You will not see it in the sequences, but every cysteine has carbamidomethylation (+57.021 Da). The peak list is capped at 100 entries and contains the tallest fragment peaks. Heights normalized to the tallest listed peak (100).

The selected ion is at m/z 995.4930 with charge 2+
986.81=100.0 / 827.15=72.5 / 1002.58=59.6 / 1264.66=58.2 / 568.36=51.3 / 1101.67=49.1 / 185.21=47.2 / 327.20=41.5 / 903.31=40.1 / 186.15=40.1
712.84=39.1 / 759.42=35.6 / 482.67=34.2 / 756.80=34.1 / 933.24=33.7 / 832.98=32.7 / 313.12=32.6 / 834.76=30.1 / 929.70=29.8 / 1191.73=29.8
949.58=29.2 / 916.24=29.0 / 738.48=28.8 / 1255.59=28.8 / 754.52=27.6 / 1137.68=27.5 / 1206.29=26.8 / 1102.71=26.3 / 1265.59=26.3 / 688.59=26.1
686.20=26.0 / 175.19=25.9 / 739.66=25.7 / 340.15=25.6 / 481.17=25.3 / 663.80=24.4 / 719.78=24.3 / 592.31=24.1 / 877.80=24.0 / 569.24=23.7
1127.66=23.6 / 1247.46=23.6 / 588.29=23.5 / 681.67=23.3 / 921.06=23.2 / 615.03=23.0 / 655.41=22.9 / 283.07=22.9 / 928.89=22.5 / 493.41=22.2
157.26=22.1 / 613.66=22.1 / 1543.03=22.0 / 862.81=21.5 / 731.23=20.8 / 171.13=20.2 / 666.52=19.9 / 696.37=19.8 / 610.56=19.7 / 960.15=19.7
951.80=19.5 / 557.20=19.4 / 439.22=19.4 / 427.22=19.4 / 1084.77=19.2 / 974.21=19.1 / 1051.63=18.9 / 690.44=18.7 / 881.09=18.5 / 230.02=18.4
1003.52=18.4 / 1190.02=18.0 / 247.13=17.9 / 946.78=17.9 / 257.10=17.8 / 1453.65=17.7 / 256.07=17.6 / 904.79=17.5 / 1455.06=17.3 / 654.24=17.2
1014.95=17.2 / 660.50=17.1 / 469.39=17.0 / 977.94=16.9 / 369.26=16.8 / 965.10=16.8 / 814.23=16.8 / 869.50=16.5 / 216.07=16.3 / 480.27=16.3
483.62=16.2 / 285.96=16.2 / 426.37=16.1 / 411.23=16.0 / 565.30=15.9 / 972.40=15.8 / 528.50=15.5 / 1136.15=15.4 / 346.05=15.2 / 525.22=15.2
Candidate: ALAANGDIYVNEAFSAAHR - 99%
PTMs: none
Explained intensity: 23%
Cleavages seen: 8 of 18
Precursor neutral mass: 1988.971 Da
Order not shown by the fragments: N5-I8, N11-E12, A13-H18
Labelled peaks: y_1 = 175.19, y_7 = 759.42, y_9 = 1002.58, y_10 = 1101.67, y_11 = 1264.66, y_17++ = 903.31, y_18++ = 960.15, b_2 = 185.21, b_4 = 327.20, b_6-H2O = 480.27, a_2 or y_1-H2O = 157.26, prec-H2O++ = 986.81, y_9 isotope = 1003.52, y_10 isotope = 1102.71, y_11 isotope = 1265.59

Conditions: Source species: Methylorubrum extorquens PA1. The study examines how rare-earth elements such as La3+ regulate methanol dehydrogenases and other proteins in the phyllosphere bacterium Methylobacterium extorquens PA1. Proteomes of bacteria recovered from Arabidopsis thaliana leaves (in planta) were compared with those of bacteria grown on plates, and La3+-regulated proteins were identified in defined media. Sample conditions: strain: PA1; material: bacterial cells; setting: in planta (Arabidopsis thaliana phyllosphere). The proteins underwent trypsin digestion. Setup: Orbitrap Fusion, HCD. Fragment m/z values are accurate only to about 0.5.